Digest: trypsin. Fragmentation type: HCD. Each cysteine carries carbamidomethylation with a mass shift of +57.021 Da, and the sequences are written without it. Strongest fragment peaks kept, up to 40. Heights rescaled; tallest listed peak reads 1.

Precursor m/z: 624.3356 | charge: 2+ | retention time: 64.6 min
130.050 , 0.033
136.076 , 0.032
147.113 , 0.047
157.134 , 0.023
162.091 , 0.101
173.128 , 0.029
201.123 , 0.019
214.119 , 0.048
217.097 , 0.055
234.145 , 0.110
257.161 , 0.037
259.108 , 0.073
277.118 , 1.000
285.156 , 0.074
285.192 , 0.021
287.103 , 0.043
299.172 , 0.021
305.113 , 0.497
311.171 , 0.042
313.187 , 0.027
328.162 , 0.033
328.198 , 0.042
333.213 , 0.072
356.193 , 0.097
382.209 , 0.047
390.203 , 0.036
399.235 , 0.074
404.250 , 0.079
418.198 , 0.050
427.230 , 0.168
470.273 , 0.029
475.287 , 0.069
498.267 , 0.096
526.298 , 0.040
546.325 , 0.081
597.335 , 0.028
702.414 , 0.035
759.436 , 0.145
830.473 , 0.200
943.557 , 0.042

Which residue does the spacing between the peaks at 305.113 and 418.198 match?
That is a gap of 113.085, so it matches leucine or isoleucine (L/I) (residue mass 113.084).

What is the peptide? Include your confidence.
(+42.01)-DFLAGGVAAAVSK
Match probability: 99%

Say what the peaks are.
130.05 a_1
147.11 y_1
214.12 int(GGV)
234.15 y_2
277.12 a_2
285.16 int(AGGV)
287.10 b_2-18
299.17 int(LAGG)
305.11 b_2
313.19 int(VAAA)
333.21 y_3
390.20 a_3
404.25 y_4
418.20 b_3
475.29 y_5
546.33 y_6
702.41 y_8
759.44 y_9
830.47 y_10
943.56 y_11

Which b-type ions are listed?
b2 and b3.

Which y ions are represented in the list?
y1, y2, y3, y4, y5, y6, y8, y9, y10 and y11.